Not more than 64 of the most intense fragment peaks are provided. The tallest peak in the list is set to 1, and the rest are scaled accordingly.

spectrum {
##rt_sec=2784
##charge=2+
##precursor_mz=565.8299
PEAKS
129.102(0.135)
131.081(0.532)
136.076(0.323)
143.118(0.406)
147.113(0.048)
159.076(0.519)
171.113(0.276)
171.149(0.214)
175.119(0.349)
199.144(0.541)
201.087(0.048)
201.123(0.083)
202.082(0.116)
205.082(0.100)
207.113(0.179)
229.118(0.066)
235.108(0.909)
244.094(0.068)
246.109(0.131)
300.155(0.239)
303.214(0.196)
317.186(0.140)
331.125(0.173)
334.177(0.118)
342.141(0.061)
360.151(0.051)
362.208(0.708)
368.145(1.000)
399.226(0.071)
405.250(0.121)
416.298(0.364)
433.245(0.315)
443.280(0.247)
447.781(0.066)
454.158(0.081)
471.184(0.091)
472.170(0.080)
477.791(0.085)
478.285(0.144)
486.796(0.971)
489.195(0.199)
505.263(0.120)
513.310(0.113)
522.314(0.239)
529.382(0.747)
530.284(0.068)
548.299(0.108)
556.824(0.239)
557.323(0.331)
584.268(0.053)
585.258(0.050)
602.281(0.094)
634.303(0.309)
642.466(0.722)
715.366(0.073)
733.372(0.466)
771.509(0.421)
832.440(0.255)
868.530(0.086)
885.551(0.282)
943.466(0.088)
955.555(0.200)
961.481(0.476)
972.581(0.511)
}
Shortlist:
#1 SASNEIIIKR, 99%
Modifications: none
Formula: C48H87N15O16
Theoretical neutral mass: 1129.6455 Da
Cleavages seen: 9 of 9
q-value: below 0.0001
Identified fragments:
* 175.119 = y1 +R
* 303.214 = y2 +K
* 416.298 = y3 +I
* 529.382 = y4 +I
* 642.466 = y5 +I
* 771.509 = y6 +E
* 885.551 = y7 +N
* 443.280 = y7++
* 972.581 = y8 +S
* 486.796 = y8++
* 522.314 = y9++ +A
* 159.076 = b2 +SA
* 246.109 = b3 +S
* 360.151 = b4 +N
* 489.195 = b5 +E
* 602.281 = b6 +I
* 715.366 = b7 +I
* 868.530 = y7-NH3
* 955.555 = y8-NH3
* 477.791 = y8-H2O++
* 478.285 = y8-NH3++
* 513.310 = y9-H2O++
* 342.141 = b4-H2O
* 471.184 = b5-H2O
* 472.170 = b5-NH3
* 584.268 = b6-H2O
* 131.081 = a2
* 556.824 = precursor-H2O++
* 557.323 = precursor-NH3++
* 202.082 = internal SN
* 244.094 = internal NE
* 331.125 = internal SNE
Probable co-eluting peptide: AVEVVEEQTK [z=2] - y1 147.113, b2 171.113, b3 300.155, b4 399.226, y4 505.263, y5 634.303, y6 733.372, y7 832.440, y8 961.481

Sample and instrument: Sample conditions: material: cell lysate; treatment: vehicle (DMSO); time: 4 h. Proteins were proteolysed with trypsin. Spectra were acquired on Orbitrap Fusion.